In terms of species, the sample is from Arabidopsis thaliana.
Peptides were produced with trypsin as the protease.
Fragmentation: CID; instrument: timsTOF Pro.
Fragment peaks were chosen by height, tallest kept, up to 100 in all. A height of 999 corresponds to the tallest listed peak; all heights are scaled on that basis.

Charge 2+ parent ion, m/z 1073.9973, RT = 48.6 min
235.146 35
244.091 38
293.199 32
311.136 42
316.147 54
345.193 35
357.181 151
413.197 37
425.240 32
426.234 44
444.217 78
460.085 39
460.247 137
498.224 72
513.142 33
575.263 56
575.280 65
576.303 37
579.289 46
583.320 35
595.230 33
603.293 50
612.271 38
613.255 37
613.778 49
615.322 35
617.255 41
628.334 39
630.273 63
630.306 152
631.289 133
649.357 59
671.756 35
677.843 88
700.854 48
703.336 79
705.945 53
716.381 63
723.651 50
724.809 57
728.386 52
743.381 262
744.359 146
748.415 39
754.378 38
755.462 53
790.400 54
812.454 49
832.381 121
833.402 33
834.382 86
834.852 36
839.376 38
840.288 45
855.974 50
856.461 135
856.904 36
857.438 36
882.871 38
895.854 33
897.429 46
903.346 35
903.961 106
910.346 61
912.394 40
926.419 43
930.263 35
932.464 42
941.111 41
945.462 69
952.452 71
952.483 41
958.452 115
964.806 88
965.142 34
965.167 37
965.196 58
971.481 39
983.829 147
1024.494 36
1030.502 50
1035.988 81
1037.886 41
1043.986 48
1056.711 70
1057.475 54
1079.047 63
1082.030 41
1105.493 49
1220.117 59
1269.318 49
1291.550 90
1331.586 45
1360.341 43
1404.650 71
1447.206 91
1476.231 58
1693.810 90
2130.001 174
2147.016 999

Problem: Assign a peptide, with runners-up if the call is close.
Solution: DQISDAILDAC[+57.0215]LEQDPESK, firm, 99%

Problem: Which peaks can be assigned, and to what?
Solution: 460.247 [y4] | 575.263 [y5] | 703.336 [y6] | 832.381 [y7] | 945.462 [y8] | 1105.493 [y9] | 1291.550 [y11] | 1404.650 [y12] | 952.452 [y17++] | 244.091 [b2] | 357.181 [b3] | 444.217 [b4] | 630.273 [b6] | 856.461 [b8] | 971.481 [b9] | 612.271 [b6-H2O] | 613.255 [b6-NH3] | 1024.494 [b10-H2O] | 2147.016 [precursor]